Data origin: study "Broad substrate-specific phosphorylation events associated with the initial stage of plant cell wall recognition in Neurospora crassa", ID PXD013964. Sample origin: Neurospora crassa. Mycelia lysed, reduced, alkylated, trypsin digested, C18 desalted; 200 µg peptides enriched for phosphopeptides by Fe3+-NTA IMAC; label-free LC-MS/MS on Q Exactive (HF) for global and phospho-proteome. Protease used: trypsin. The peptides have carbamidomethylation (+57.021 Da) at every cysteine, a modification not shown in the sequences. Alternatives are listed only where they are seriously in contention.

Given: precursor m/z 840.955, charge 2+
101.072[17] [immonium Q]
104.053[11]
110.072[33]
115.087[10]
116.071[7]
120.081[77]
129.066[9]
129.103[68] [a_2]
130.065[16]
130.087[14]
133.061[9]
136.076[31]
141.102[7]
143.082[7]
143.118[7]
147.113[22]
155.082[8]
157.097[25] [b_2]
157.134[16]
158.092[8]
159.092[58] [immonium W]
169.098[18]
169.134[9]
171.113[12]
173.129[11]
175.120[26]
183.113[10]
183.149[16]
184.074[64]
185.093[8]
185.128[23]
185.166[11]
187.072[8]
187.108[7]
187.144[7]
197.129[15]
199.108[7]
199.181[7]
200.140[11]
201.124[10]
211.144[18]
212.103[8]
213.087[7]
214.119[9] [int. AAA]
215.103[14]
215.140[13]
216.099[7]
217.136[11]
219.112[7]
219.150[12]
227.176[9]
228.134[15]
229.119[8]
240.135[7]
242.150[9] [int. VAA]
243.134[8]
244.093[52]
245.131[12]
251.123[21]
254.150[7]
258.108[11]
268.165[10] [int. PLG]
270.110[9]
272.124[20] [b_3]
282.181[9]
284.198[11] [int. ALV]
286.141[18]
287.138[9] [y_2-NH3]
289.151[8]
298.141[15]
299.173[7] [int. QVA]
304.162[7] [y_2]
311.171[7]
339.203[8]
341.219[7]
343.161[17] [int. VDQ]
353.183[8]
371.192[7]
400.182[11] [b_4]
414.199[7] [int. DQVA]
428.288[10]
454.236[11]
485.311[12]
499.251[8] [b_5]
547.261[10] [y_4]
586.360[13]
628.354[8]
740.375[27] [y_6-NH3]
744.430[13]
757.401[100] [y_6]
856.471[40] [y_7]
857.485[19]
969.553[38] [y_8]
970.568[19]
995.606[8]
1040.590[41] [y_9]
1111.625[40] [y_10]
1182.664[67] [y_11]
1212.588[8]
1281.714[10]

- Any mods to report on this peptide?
  None to report.

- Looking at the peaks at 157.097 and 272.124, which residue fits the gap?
  The residue mass of aspartate (D) is 115.027, which matches the gap of 115.027.

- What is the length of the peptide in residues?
  Residues: 16.

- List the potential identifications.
  1. GVDQVAAALVPLGWRE (prob. 99%)